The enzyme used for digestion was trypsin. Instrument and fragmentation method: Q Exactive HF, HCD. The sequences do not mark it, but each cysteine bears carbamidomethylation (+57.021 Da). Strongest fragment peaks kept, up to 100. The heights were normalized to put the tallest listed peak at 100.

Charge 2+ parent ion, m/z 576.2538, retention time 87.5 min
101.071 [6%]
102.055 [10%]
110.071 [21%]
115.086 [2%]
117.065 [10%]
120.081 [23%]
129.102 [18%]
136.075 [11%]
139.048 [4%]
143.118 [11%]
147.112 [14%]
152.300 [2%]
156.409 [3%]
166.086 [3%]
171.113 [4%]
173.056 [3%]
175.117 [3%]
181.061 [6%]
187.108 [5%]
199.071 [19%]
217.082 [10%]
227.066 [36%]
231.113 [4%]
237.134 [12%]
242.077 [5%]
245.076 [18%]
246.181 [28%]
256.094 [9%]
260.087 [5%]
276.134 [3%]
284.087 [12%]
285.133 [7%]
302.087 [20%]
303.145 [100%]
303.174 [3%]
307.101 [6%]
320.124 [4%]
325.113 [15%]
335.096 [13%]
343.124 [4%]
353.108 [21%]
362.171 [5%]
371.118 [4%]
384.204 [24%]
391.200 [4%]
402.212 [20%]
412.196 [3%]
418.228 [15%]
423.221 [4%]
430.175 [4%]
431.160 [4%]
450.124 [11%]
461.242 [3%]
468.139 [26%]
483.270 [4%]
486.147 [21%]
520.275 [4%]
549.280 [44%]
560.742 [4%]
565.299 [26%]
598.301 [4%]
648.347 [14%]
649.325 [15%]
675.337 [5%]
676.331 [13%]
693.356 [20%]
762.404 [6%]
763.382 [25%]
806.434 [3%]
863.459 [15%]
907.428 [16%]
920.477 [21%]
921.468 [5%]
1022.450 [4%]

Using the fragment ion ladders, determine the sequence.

The precursor sits at m/z 576.2538 with charge 2+, so the neutral mass is 1150.493 Da.

The y ions, taken from the C-terminus, build up from water plus a proton (19.018):
y1 166.086: +147.068 = F
y2 303.145: +137.059 = H
y3 402.212: +99.067 = V
y4 549.280: +147.068 = F
y5 648.347: +99.067 = V
y6 763.382: +115.035 = D
y8 907.428: +144.046 = tentatively G + S, order unknown
y9 1022.450: +115.022 = D
Whole peptide (MH+) minus the last y ion: 129.05 = E

Putting the steps together: ED[144.046 Da]DVFVHF. This is not a full sequence.

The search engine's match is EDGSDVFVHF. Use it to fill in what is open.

144.046: GS, 144.053 by calculation
Whole peptide: calculated 1150.493 Da, measured 1150.493.

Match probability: 99%
Fragment assignments:
102.055  a1
110.071  immonium H
120.081  immonium F
166.086  y1
173.056  internal DG
217.082  a2
227.066  b2-H2O
237.134  internal VH
242.077  internal DGS-H2O
245.076  b2
260.087  internal DGS
284.087  b3-H2O
285.133  y2-H2O
303.145  y2
362.171  internal DVF
371.118  b4-H2O
384.204  y3-H2O
402.212  y3
461.242  internal DVFV
483.270  internal VFVH
486.147  b5-H2O
549.280  y4
648.347  y5
763.382  y6
907.428  y8
1022.450  y9